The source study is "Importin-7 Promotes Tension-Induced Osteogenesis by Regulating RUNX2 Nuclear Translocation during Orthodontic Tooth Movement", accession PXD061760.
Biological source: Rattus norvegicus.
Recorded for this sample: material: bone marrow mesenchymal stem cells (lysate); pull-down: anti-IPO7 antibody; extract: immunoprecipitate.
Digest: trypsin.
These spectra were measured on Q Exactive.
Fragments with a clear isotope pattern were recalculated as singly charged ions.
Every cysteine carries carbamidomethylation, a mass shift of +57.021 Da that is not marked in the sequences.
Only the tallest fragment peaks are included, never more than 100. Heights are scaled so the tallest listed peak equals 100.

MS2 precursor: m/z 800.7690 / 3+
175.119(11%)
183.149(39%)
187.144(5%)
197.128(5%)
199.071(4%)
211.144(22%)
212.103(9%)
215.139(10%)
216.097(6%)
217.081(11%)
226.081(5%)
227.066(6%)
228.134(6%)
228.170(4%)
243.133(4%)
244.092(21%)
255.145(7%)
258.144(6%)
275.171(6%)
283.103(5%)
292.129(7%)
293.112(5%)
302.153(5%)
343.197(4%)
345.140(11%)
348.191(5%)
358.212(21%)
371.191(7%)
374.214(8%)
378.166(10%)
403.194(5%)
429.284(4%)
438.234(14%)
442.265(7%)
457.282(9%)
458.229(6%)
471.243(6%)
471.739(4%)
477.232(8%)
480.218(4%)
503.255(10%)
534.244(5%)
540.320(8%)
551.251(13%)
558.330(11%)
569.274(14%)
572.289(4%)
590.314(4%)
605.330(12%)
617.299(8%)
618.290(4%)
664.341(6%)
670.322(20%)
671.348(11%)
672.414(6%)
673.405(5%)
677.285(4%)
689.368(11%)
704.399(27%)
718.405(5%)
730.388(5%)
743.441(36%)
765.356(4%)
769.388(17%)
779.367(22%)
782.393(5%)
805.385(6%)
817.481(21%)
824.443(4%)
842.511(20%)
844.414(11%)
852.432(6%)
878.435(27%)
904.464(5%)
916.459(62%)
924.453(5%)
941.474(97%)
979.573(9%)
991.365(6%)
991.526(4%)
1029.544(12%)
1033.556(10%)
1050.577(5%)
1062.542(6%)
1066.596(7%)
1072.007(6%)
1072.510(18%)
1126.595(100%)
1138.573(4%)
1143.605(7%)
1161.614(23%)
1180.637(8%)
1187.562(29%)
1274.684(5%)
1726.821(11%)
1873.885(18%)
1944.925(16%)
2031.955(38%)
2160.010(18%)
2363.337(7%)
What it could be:
1) VKDVYVITDQIPIFVTMYQK [99%]
Mods: none
Precursor error: +1.7 ppm
Bonds covered: 16 of 19
Protein match: Transmembrane glycoprotein NMB (Gpnmb, Q6P7C7)
Neutral mass: 2399.285 Da
Marked peaks:
b2-NH3	211.144
b2	228.170
y2-NH3	258.144
y2	275.171
b3	343.197
int. TDQ	345.140
int. FVT	348.191
int. PIF	358.212
int. DVY	378.166
y3	438.234
b4	442.265
int. PIFV	457.282
int. DVYV	477.232
int. PIFVT	558.330
y4	569.274
b5	605.330
y5	670.322
int. PIFVTM	689.368
b6	704.399
y6	769.388
b7	817.481
y7	916.459
y8	1029.544
b9	1033.556
y9	1126.595
b10-H2O	1143.605
b10	1161.614